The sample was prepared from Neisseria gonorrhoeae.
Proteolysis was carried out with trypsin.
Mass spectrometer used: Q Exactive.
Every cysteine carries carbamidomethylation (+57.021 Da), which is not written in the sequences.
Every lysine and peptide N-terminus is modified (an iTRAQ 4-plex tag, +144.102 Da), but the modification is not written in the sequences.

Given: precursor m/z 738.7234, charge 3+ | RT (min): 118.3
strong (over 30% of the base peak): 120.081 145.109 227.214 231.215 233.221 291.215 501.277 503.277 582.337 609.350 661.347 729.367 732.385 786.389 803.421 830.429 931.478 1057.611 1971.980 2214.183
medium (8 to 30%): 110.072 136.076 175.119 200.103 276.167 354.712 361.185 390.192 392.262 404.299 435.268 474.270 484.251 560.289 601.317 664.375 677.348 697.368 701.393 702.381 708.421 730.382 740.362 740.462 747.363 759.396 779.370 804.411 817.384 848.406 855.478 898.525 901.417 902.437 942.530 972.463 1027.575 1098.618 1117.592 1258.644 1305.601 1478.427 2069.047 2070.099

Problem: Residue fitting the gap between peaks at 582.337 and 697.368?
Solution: For a gap of 115.031, the match is aspartate (D), with residue mass 115.027.

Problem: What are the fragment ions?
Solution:
291.215 y1+
609.350 b4+
145.109 tag ion
120.081 immonium F
2214.183 p+
582.337 y4+
803.421 y13++
708.421 b5+
759.396 b12++
697.368 y5+
354.712 b5++
110.072 immonium H
435.268 y3+
1117.592 b8+
855.478 b6+

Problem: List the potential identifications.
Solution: VVHEVFFDTVTVDFGSK (90%)

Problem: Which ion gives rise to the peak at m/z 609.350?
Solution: m/z 609.350 is due to b4+, that is, the first 4 residues (VVHE), charge 1+.

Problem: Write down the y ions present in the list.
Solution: y1, y3, y4, y5 and y13.